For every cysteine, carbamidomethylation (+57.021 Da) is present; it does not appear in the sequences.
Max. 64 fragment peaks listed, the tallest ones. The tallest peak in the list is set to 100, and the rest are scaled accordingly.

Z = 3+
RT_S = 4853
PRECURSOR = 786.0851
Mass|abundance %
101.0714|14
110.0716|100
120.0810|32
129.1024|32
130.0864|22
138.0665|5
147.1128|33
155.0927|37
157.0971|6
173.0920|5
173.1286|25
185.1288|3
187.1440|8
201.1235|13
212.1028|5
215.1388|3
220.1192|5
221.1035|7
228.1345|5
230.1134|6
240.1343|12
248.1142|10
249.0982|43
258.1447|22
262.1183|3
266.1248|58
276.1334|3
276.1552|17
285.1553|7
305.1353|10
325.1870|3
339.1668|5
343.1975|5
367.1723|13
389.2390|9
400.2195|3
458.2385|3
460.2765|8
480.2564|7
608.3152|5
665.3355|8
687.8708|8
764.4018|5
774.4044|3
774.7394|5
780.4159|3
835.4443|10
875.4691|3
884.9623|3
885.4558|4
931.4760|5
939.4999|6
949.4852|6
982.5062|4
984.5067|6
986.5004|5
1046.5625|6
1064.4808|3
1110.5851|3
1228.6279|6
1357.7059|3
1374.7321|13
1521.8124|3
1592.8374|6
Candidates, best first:
1) HQTLQGVAFPISRDAFQALEK: near certain
Error: -0.0 ppm; Backbone bonds with an ion: 13 of 20; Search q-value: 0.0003; Species: Mus musculus; Measured neutral mass: 2355.233 Da; Residues whose order the peaks leave open: H1-Q2, P10-F16
Fragment annotation: 110.0716 -> imm. H, 266.1248 -> b2, 249.0982 -> b2-NH3, 147.1128 -> y1, 129.1024 -> y1-H2O, 120.0810 -> imm. F, 173.1286 -> int(IS-CO), 258.1447 -> y2-H2O, 130.0864 -> y1-NH3, 276.1552 -> y2, 101.0714 -> imm. Q, 367.1723 -> b3, 201.1235 -> int(IS), 1374.7321 -> y12, 835.4443 -> b8, 248.1142 -> b2-H2O, 389.2390 -> y3, 687.8708 -> y12++, 187.1440 -> int(TL-CO), 460.2765 -> y4, 665.3355 -> b6, 285.1553 -> int(QGV), 480.2564 -> b4, 984.5067 -> b18++, 230.1134 -> int(QT), 1592.8374 -> y14, 157.0971 -> int(GV), 764.4018 -> b7, 608.3152 -> b5, 212.1028 -> int(QT-H2O), 228.1345 -> int(GVA), 343.1975 -> int(QTL), 982.5062 -> b9, 276.1334 -> int(FQ), 215.1388 -> int(TL), 400.2195 -> int(TLQG), 1357.7059 -> y12-NH3, 884.9623 -> b16++, 325.1870 -> int(QTL-H2O), 1521.8124 -> y13, 780.4159 -> precursor-NH3+++, 185.1288 -> int(AL)

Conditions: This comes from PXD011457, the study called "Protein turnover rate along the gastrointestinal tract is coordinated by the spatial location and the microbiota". Species of origin: Mus musculus. The sample: fraction: SAX fraction pH 3. The digesting enzyme was trypsin. The spectra were recorded with HCD fragmentation.